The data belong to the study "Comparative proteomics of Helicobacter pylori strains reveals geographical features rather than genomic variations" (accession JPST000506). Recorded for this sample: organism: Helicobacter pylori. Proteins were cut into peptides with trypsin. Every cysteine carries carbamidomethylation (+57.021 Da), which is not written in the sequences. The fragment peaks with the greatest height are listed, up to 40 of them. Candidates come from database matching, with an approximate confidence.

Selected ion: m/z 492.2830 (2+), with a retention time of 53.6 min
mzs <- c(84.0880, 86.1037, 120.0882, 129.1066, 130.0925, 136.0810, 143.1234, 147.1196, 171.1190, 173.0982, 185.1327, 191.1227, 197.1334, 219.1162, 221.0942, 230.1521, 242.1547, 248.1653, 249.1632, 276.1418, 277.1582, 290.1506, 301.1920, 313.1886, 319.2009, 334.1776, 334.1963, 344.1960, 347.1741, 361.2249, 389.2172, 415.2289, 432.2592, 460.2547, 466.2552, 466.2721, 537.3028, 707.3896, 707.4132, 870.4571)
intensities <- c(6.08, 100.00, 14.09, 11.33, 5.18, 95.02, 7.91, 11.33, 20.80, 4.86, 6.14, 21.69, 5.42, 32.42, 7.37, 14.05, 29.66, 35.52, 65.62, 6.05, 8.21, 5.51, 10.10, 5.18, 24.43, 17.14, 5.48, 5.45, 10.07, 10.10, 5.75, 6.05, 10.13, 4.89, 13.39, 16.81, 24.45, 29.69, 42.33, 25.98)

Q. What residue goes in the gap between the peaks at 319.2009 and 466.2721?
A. For a gap of 147.0712, the match is phenylalanine (F), with residue mass 147.0684.

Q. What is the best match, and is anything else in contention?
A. IYGIAFATK
Chance of being right: 99%

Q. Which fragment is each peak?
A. y1-H2O+ 129.1066, y2-H2O+ 230.1521, internal GIA 242.1547, y2+ 248.1653, a2+ 249.1632, b2+ 277.1582, internal AFA 290.1506, y3-H2O+ 301.1920, y3+ 319.2009, b3+ 334.1776, internal GIAF 389.2172, y4+ 466.2721, y5+ 537.3028, y7+ 707.4132, y8+ 870.4571

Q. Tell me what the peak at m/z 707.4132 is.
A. Peak at m/z 707.4132, assigned y7+: the last 7 residues (GIAFATK), charge 1+.

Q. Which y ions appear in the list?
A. y2, y3, y4, y5, y7 and y8.